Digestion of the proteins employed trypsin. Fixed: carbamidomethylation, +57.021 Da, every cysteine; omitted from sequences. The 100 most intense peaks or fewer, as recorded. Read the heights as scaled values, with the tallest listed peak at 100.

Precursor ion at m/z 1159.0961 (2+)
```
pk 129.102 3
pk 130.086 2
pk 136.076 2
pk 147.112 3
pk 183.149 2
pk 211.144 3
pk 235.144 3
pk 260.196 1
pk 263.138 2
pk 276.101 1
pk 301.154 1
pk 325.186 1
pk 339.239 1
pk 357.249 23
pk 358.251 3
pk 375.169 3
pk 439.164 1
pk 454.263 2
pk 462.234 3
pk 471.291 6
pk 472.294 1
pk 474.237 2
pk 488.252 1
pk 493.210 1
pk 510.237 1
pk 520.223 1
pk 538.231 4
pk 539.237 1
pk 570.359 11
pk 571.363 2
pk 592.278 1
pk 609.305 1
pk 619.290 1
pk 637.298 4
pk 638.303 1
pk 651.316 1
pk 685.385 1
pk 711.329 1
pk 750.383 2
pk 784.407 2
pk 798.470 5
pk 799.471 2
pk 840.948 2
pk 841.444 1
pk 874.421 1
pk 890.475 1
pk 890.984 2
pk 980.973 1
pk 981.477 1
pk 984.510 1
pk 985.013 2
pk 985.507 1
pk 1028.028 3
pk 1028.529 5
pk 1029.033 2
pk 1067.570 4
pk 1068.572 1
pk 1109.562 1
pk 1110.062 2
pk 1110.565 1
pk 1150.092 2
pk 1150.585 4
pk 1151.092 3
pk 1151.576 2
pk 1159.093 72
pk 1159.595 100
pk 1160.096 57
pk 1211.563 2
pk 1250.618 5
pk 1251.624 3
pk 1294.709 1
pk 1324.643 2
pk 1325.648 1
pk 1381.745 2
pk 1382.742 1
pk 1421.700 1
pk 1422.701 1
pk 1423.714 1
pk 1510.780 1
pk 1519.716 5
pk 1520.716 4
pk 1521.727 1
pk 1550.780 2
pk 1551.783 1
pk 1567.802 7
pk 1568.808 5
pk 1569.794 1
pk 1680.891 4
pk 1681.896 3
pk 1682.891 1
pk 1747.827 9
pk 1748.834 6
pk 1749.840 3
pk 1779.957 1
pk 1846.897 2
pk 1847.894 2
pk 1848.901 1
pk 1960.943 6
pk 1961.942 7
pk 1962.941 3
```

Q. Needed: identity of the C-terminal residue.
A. The residue is lysine (K).

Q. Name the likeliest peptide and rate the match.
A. VYSGMVIGESARPGDLDVNPLK (high)

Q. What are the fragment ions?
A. [(129.102, "y1-H2O"), (130.086, "y1-NH3"), (136.076, "imm(Y)"), (147.112, "y1"), (183.149, "internal-PL-CO"), (211.144, "internal-PL"), (235.144, "a2"), (260.196, "y2"), (263.138, "b2"), (276.101, "internal-SGM"), (325.186, "internal-NPL"), (339.239, "y3-H2O"), (357.249, "y3"), (358.251, "y3 13C"), (375.169, "internal-SGMV"), (439.164, "internal-YSGM"), (454.263, "y4-NH3"), (471.291, "y4"), (472.294, "y4 13C"), (510.237, "a5"), (520.223, "b5-H2O"), (538.231, "b5"), (539.237, "b5 13C"), (570.359, "y5"), (571.363, "y5 13C"), (609.305, "a6"), (619.290, "b6-H2O"), (637.298, "b6"), (638.303, "b6 13C"), (685.385, "y6"), (750.383, "b7"), (784.407, "y15++"), (798.470, "y7"), (799.471, "y7 13C"), (840.948, "y16++"), (841.444, "y16++ 13C"), (874.421, "b17++"), (890.475, "y17++"), (890.984, "y17++ 13C"), (980.973, "b19++"), (981.477, "b19++ 13C"), (984.510, "y19++"), (985.013, "y19++ 13C"), (985.507, "y19++ 13C2"), (1028.028, "y20++"), (1028.529, "y20++ 13C"), (1029.033, "y20++ 13C2"), (1067.570, "y10"), (1068.572, "y10 13C"), (1109.562, "y21++"), (1110.062, "y21++ 13C"), (1110.565, "y21++ 13C2"), (1150.092, "prec-H2O++"), (1150.585, "prec-NH3++"), (1151.092, "prec-NH3++ 13C"), (1159.093, "prec++"), (1159.595, "prec++ 13C"), (1160.096, "prec++ 13C2"), (1250.618, "b12"), (1251.624, "b12 13C"), (1294.709, "y12"), (1381.745, "y13"), (1382.742, "y13 13C"), (1510.780, "y14"), (1519.716, "b15"), (1520.716, "b15 13C"), (1521.727, "b15 13C2"), (1550.780, "y15-NH3"), (1551.783, "y15-NH3 13C"), (1567.802, "y15"), (1568.808, "y15 13C"), (1680.891, "y16"), (1681.896, "y16 13C"), (1682.891, "y16 13C2"), (1747.827, "b17"), (1748.834, "b17 13C"), (1749.840, "b17 13C2"), (1779.957, "y17"), (1846.897, "b18"), (1847.894, "b18 13C"), (1848.901, "b18 13C2"), (1960.943, "b19"), (1961.942, "b19 13C"), (1962.941, "b19 13C2")]

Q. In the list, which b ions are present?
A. b2, b5, b6, b7, b12, b15, b17, b18 and b19.

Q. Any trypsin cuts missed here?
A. No site was missed.

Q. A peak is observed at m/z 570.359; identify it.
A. m/z 570.359 is y5: the last 5 residues (VNPLK), charge 1+.

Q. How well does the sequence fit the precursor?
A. -0.3 ppm, based on a calculated m/z of 1159.0965.